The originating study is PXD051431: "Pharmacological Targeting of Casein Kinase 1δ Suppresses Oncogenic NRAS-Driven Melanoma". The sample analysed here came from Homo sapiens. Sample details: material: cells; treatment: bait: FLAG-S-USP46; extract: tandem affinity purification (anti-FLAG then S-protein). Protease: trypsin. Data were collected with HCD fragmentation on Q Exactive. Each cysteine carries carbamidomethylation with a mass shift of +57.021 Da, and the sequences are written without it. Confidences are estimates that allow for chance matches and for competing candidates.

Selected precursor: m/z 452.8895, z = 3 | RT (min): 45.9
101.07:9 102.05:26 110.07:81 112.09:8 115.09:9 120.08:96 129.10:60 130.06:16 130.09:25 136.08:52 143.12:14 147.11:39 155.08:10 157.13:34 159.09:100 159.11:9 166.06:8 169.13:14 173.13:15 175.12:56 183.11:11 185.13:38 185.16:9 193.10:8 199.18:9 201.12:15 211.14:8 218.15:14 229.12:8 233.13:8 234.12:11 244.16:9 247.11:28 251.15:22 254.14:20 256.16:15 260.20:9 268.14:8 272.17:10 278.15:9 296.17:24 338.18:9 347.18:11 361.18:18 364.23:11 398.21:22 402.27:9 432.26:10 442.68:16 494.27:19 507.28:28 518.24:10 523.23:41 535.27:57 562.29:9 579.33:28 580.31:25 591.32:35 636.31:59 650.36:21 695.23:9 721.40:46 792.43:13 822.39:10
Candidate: (fo)-RVNHWLTCSR
Certainty: medium, 70%
Runners-up: none of these (very low, 30%)
Assignments: y1 at 175.12, y4 at 523.23, y5 at 636.31, y6 at 822.39, b3 at 398.21, b4 at 535.27, b4^2+ at 268.14, b5^2+ at 361.18, b4-NH3 at 518.24, a4 at 507.28, imm H at 110.07, imm R-NH3 at 112.09, imm W at 159.09